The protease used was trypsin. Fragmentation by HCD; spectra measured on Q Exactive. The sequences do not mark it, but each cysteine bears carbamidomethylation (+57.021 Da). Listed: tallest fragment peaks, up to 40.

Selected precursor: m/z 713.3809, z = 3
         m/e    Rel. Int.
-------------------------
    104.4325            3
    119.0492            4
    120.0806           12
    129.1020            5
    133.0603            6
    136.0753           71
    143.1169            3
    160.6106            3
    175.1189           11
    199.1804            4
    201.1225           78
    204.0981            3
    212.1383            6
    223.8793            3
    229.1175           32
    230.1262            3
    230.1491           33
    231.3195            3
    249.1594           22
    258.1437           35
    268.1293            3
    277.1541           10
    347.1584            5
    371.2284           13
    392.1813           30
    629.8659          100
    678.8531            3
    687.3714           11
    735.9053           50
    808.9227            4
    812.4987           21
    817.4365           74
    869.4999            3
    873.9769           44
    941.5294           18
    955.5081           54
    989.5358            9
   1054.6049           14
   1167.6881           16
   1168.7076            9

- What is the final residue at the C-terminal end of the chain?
  Arginine [R].

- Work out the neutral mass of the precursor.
  2137.121 Da, i.e. (m/z − 1.00728) × 3.

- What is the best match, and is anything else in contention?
  DIYIYPDLRPEVLQTFR
Conf.: 99%

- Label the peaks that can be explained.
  {"175.12": "y1", "989.54": "y8", "629.87": "y10²⁺", "687.37": "y11²⁺", "735.91": "y12²⁺", "817.44": "y13²⁺", "873.98": "y14²⁺", "955.51": "y15²⁺", "229.12": "b2", "392.18": "b3", "808.92": "y13-NH3²⁺", "201.12": "a2", "249.16": "internal-IY-CO", "277.15": "internal-IY", "120.08": "immonium F", "136.08": "immonium Y"}

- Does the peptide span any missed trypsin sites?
  The peptide contains none.